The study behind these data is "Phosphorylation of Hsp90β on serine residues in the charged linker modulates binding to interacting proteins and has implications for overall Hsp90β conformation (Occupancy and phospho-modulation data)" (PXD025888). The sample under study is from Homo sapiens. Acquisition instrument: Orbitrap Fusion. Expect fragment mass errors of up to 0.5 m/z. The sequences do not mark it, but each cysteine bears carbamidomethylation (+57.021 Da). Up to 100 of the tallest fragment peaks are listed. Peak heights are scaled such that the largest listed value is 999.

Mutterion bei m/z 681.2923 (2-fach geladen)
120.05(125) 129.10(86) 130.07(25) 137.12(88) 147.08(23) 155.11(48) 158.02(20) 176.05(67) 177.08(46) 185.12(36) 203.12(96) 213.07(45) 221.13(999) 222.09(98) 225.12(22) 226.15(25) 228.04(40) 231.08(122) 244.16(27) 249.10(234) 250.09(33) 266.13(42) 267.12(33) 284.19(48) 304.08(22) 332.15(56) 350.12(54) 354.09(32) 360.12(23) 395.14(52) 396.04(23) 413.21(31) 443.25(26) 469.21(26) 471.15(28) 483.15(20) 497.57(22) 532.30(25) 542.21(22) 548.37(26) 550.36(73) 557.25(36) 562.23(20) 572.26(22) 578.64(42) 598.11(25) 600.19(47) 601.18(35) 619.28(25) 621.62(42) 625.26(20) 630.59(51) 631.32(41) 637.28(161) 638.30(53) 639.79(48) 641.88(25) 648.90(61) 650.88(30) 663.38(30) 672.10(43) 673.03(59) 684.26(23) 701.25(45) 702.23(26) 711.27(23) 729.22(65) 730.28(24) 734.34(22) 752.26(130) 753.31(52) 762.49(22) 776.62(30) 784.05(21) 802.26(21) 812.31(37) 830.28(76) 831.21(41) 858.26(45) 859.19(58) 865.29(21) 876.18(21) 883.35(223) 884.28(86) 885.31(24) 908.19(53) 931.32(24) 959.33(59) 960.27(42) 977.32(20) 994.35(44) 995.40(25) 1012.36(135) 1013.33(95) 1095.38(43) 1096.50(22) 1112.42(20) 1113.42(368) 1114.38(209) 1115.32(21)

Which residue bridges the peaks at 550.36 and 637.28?
Subtraction gives 86.92, which matches the residue mass of serine (S) (87.03).

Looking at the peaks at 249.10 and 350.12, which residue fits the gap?
The difference is 101.02, which corresponds to threonine (T), residue mass 101.05.

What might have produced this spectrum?
TFTEMDSHEEK[Label:13C(6)15N(2)] (99%)

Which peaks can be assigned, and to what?
y1: 155.11
y2: 284.19
y3: 413.21
y4: 550.36
y5: 637.28
y6: 752.26
y7: 883.35
y8: 1012.36
y9: 1113.42
b2: 249.10
b3: 350.12
b7: 812.31
y1-18: 137.12
y2-18: 266.13
y3-18: 395.14
y5-18: 619.28
y6-18: 734.34
y7-18: 865.29
y8-18: 994.35
y9-18: 1095.38
b2-18: 231.08
b3-18: 332.15
b8-18: 931.32
a2: 221.13
imm. F: 120.05
y5 13C: 638.30
y6 13C: 753.31
y7 13C: 884.28
y8 13C: 1013.33
y9 13C: 1114.38

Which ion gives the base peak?
m/z 221.13: a2, the first 2 residues (TF), charge 1+, minus CO.

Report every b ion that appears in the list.
b2, b3 and b7.

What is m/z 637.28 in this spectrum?
Ion y5 is the peak at m/z 637.28: the last 5 residues (SHEEK), charge 1+.